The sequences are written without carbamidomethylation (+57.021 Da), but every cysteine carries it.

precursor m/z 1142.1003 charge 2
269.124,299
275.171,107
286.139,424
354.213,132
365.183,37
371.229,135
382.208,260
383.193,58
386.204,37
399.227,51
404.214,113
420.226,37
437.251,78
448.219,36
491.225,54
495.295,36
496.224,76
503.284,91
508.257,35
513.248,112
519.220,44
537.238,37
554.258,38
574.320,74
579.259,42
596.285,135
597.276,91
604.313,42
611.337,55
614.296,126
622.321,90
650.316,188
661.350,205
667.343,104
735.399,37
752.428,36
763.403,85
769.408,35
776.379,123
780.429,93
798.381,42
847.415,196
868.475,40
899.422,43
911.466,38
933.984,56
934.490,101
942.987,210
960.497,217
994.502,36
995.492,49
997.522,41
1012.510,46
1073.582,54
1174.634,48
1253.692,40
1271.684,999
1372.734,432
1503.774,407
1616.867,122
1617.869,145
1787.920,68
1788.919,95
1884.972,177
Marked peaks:
269.124: int. PGN
275.171: y3+
286.139: b3+
371.229: a4+
382.208: int. LPGN
383.193: int. GDLP
386.204: y4-H2O+
399.227: b4+
404.214: y4+
503.284: y5+
513.248: int. PGNLM
574.320: y6+
611.337: int. PTILAD
614.296: int. PGNLMT
650.316: b7-NH3+
661.350: y7+
667.343: b7+
752.428: a8+
763.403: b8-NH3+
776.379: y8+
780.429: b8+
847.415: y9+
911.466: b9+
933.984: y19-H2O++
934.490: y19-H2O++ iso1
942.987: y19++
960.497: y10+
994.502: b10-H2O+
995.492: b10-NH3+
1012.510: b10+
1073.582: y11+
1174.634: y12+
1271.684: y13+
1372.734: y14+
1503.774: y15+
1616.867: y16+
1617.869: y16+ iso1
1787.920: y18+
1788.919: y18+ iso1
1884.972: y19+
Best match: LGDLPGNLMTPTILADSAVEGAK, very strong, 99%
Intensity explained: 83%
Measured neutral mass: 2282.186 Da

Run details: The sample: organism: Bdellovibrio bacteriovorus; material: cells; extract: whole cell extract; method: Q Exactive, HCD, 120 min gradient. The protease here was trypsin. MS/MS fragmentation: HCD.